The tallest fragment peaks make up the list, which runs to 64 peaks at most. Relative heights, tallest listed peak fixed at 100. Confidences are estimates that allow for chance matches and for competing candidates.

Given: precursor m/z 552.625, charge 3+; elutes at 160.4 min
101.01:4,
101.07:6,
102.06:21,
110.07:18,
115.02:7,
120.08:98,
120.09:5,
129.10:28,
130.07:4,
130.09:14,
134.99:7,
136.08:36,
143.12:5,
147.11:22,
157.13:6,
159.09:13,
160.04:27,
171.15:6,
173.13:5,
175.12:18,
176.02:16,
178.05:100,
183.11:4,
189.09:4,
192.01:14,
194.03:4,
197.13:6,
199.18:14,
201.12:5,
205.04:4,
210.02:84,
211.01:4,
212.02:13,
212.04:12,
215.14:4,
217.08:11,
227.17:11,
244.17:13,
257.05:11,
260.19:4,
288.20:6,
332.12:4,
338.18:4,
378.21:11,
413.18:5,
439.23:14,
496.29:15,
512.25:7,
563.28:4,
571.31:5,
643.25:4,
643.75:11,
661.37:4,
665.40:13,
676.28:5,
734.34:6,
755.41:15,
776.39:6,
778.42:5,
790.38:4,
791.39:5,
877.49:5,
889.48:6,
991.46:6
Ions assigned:
* 175.12 = y_1 +R
* 338.18 = y_2 +Y
* 439.23 = y_3 +T
* 665.40 = y_5 +LL
* 563.28 = b_5
* 791.39 = b_7 +LD
* 991.46 = b_9 +EA
* 183.11 = b_2-NH3
* 102.06 = imm E
* 120.08 = imm F
* 136.08 = imm Y
Candidate sequences:
1. KASEFLDEALLTYR | high, 90%
Modifications: none
Calculated mass: 1654.8566 Da
Matched intensity: 26%
Bonds covered: 6 of 13
Protein: Serine/threonine/tyrosine-interacting-like protein 2 (STYXL2, Q5VZP5)
Residues: 205-218
Protein's organism: Homo sapiens
Order taken from the database: K1-F5, L6-D7, E8-A9

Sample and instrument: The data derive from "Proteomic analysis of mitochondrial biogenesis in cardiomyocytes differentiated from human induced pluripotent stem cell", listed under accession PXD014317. The study's record names Homo sapiens and Mus musculus. Enzyme used for proteolysis: trypsin. Acquired on Q Exactive.